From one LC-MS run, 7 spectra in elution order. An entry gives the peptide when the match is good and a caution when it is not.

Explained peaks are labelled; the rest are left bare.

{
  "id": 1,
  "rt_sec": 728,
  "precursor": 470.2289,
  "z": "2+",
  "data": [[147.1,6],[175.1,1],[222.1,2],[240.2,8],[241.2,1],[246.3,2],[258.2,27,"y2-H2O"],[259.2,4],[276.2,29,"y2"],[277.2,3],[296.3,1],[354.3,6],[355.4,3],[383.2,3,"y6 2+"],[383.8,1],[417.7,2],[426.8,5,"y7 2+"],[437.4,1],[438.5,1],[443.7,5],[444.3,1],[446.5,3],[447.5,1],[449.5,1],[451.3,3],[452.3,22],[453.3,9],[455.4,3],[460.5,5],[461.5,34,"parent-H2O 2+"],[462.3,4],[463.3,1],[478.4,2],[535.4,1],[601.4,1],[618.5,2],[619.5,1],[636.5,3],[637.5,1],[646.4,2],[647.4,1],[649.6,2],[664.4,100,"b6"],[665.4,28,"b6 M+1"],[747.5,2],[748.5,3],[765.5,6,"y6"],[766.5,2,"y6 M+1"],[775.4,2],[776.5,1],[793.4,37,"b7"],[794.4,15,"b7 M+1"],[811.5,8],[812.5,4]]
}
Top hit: SSFRGEEK
Certainty: 0.99
Modifications: none
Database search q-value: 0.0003

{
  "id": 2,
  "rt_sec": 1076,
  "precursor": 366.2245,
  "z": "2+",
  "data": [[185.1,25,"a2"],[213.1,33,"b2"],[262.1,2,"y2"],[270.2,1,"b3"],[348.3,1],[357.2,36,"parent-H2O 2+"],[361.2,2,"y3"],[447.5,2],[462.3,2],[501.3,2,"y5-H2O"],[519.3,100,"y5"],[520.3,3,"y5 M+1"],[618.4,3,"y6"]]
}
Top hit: LVGTVSR
Certainty: 0.99
Modifications: none
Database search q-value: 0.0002
Protein match: Coenzyme F420:L-glutamate ligase-like domain-containing protein (CD630_19530, Q187R2)

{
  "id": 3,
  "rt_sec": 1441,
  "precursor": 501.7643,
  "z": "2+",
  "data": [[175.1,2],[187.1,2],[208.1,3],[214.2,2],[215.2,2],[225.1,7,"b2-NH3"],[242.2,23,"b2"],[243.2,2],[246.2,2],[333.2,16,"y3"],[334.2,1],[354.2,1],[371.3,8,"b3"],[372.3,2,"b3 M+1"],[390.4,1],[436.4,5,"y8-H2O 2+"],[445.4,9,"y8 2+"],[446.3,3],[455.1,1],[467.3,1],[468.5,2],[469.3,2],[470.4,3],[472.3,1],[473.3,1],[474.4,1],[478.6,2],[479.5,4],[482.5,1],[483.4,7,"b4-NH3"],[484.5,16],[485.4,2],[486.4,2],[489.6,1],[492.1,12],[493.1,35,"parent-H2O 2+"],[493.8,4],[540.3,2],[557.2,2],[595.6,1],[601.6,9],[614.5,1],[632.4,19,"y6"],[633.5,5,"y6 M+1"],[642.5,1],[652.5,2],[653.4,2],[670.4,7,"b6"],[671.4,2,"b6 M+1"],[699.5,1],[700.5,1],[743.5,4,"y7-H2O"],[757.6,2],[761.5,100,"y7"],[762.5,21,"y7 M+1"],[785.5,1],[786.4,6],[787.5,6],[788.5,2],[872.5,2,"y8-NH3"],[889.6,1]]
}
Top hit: LQEEGISAR
Certainty: 0.99
Modifications: none
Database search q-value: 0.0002
Protein match: Transketolase, pyridine binding subunit (tkt2, Q180V8)

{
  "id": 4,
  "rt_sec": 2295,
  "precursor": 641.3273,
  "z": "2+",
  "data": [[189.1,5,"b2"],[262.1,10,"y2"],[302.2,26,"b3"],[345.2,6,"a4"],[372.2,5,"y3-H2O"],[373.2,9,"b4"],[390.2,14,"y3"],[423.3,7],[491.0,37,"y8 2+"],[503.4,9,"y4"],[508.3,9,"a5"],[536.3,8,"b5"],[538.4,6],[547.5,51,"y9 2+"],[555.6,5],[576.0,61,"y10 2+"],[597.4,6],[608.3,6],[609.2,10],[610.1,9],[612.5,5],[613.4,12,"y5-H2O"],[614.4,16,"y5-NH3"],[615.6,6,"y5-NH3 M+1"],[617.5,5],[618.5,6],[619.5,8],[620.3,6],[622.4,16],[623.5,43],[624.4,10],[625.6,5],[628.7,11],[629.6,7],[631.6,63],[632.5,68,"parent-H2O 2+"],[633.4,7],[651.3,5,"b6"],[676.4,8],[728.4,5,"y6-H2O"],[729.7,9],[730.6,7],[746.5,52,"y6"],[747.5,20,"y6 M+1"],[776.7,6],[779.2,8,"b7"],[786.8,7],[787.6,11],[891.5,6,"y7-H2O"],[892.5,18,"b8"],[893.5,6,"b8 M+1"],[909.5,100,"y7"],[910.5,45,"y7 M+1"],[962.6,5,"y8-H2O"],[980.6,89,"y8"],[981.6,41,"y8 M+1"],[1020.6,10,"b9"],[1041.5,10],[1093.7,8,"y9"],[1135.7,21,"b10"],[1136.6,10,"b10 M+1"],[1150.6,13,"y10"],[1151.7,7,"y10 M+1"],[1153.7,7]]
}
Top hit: MGIAYDQIKDK
Certainty: 0.99
Modifications: none
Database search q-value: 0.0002
Protein match: (R)-2-hydroxy-4-methylpentanoate CoA-transferase (hadA, Q5U921)

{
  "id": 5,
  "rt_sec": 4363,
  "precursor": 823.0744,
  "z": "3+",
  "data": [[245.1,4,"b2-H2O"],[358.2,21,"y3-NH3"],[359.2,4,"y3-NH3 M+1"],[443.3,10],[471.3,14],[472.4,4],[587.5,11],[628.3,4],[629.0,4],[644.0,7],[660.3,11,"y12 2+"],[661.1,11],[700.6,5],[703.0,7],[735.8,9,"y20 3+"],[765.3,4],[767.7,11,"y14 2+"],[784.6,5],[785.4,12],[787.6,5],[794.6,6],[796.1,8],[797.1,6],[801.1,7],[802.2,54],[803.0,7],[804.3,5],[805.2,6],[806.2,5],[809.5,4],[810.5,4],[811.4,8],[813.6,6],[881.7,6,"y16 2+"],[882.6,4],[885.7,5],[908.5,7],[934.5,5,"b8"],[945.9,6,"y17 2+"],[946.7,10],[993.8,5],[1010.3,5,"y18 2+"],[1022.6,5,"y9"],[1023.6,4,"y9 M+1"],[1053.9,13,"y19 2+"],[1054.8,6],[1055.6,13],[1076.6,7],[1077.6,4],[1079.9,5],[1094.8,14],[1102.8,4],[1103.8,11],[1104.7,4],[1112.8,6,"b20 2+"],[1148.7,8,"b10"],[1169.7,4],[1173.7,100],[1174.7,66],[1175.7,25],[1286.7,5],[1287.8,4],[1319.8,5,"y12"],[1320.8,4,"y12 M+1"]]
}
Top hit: DFVSKELDTLPAEM(ox)DKTGVMPK
Certainty: 0.65
Other candidates: DFVSKELDTLPAEMDKTGVM(ox)PK (0.25)
The peaks do not settle the modification site.
Protein match: Acyl-CoA dehydrogenase, short-chain specific (acdB, Q188I5)

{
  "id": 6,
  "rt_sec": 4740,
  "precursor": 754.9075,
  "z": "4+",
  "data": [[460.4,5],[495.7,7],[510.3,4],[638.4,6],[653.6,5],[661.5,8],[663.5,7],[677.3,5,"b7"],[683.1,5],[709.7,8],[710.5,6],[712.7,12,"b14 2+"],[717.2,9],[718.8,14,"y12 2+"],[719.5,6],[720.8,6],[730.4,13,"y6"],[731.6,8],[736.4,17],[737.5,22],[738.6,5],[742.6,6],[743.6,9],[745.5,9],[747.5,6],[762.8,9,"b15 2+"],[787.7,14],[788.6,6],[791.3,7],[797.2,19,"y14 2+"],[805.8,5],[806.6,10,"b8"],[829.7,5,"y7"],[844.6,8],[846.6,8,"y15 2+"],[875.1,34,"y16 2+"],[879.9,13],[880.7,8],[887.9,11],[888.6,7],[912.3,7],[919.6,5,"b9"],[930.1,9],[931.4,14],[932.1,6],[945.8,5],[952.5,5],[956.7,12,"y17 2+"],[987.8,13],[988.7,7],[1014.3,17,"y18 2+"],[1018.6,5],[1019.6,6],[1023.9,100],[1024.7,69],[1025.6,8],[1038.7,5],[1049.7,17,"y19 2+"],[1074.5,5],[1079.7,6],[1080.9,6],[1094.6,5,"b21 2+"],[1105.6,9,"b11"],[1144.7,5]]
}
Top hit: NPAAPILEIADYGVVGDLHEIVPMLIEK
Certainty: 0.99
Modifications: none
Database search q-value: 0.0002
Protein match: Alpha-subunit of electron transfer flavoprotein (etfA1, Q188I8)

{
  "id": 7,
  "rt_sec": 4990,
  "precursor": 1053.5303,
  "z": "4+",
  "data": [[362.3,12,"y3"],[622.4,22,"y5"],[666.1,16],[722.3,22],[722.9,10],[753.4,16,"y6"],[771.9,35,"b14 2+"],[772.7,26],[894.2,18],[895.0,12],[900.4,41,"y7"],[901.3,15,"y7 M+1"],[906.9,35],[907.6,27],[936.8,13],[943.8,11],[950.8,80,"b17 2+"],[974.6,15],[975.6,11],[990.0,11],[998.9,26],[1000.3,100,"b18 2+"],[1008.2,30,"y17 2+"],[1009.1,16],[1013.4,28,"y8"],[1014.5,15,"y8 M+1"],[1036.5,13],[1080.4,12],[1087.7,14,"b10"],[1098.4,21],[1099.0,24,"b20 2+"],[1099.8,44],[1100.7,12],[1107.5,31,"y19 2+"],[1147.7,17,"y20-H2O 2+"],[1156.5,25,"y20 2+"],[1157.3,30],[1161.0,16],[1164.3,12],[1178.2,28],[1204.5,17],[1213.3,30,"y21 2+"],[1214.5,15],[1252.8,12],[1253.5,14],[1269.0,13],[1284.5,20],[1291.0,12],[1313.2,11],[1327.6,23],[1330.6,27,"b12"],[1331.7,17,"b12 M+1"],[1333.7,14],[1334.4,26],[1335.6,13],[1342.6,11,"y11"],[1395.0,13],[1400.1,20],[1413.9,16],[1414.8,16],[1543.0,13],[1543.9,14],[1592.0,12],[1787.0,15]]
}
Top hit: TPGDLTFEIINELVDEIVVVEETEIAESILFMMESQK
Certainty: 0.90
Modifications: none
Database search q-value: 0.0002
Protein match: L-threonine dehydratase catabolic TdcB (tdcB, Q182J9)

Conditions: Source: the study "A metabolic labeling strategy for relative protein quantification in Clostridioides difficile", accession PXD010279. Sample organism: Clostridioides difficile 630. The study establishes 15N metabolic labeling for relative protein quantification in Clostridioides difficile 630Δerm. Cytosolic proteomes of cells grown in complex medium (BHI) and two minimal media (CDMM, CDCM), harvested in late exponential and early stationary phase in biological triplicates, were spiked with a 15N-labelled heavy standard and compared with label-free quantification (NSAF, LFQ). Cytosolic protein from sonicated cells, 14N sample mixed 1:1 with 15N heavy standard, SDS-PAGE with 10 gel slices, in-gel trypsin digestion, iRT peptides; nanoLC C18 80 min gradient, LTQ Orbitrap Velos Pro, top-20 DDA. Conditions of this sample: strain: 630Δerm; material: cells; extract: cytosolic protein fraction; medium: brain heart infusion (BHI) complex medium; time: late exponential phase; internal standard: 15N-labelled cells grown on 15N-CDCM. Enzymatic digestion was performed using trypsin. MS2 spectra: CID, acquired on LTQ Orbitrap Velos. Expect fragment mass errors of up to 0.5 m/z.